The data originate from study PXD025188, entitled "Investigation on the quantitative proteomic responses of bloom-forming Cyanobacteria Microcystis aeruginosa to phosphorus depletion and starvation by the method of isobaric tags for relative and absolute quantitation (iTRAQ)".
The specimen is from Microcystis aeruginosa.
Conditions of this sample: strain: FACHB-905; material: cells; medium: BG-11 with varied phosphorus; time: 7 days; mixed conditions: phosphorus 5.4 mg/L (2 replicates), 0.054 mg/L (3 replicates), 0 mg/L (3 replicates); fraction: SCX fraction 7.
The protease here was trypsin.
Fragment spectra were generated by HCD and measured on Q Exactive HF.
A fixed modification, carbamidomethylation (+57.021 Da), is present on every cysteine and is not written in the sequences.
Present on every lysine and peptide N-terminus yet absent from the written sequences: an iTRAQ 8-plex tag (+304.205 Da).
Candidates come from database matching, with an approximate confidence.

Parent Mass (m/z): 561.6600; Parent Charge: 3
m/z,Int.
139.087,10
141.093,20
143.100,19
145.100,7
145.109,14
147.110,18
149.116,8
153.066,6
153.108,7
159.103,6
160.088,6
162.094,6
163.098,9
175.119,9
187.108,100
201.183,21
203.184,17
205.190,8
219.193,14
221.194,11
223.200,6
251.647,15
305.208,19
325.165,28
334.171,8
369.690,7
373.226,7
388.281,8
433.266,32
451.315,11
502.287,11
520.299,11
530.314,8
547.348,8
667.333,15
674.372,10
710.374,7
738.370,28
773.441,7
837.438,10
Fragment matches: 187.11 is y2, 433.27 is b1, 520.30 is b2, 667.33 is b3, 738.37 is b4, 837.44 is b5, 502.29 is b2-H2O, 674.37 is b4-CH4SO, 773.44 is b5-CH4SO, 710.37 is a4, 305.21 is tag ion
Putative peptide: QSM[Oxidation]AVINKPA (confidence 99%)
Modifications: oxidation on M3
Elemental formula: C59[13C]14H127N19[15N]2O21S
Mass error: -3.8 ppm
Intensity explained: 44%
Backbone bonds with an ion: 6 of 9
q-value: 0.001
Species: Microcystis aeruginosa
Measured neutral mass: 1681.958 Da